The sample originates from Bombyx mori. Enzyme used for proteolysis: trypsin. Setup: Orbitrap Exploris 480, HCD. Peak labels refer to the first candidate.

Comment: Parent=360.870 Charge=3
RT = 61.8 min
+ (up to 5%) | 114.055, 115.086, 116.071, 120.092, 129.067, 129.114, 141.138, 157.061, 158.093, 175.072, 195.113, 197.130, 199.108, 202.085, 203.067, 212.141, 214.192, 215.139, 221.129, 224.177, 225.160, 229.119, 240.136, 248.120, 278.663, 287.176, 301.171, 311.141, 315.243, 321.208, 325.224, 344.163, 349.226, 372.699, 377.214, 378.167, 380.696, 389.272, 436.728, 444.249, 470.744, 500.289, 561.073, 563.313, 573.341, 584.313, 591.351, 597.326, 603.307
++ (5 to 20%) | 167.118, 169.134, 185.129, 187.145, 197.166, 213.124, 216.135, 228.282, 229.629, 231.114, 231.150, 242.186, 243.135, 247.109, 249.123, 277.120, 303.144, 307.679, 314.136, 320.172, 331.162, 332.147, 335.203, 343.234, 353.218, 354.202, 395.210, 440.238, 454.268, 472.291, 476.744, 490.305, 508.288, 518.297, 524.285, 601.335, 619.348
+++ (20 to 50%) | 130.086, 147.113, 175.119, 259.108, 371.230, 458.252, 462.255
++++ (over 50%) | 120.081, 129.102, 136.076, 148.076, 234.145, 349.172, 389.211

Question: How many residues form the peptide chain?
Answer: 9 amino acid residues.

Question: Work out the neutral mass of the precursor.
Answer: 1079.588 Da. Working: subtract the proton mass 1.00728 from the m/z, then multiply by 3.

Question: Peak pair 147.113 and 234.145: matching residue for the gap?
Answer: The residue matching the gap of 87.032 is serine (S), residue mass 87.032.

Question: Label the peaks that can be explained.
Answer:
147.11: y1
234.15: y2
349.17: y3
462.26: y4
563.31: y5
242.19: b2
371.23: b3
518.30: b4
619.35: b5
129.10: y1-H2O
130.09: y1-NH3
216.14: y2-H2O
331.16: y3-H2O
332.15: y3-NH3
444.25: y4-H2O
224.18: b2-H2O
225.16: b2-NH3
353.22: b3-H2O
354.20: b3-NH3
500.29: b4-H2O
601.34: b5-H2O
301.17: b5-H2O++
214.19: a2
343.23: a3
490.31: a4
591.35: a5
175.07: int. N[+0.9840]S-CO
187.15: int. TI-CO
197.13: int. TI-H2O
203.07: int. N[+0.9840]S
215.14: int. TI
221.13: int. FT-CO
229.12: int. IN[+0.9840]
231.11: int. FT-H2O
243.14: int. LE
249.12: int. FT
259.11: int. EF-H2O
277.12: int. EF
378.17: int. EFT
120.08: immonium F

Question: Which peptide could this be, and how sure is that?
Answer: KLEFTIN[+0.9840]SK
Match probability: 99%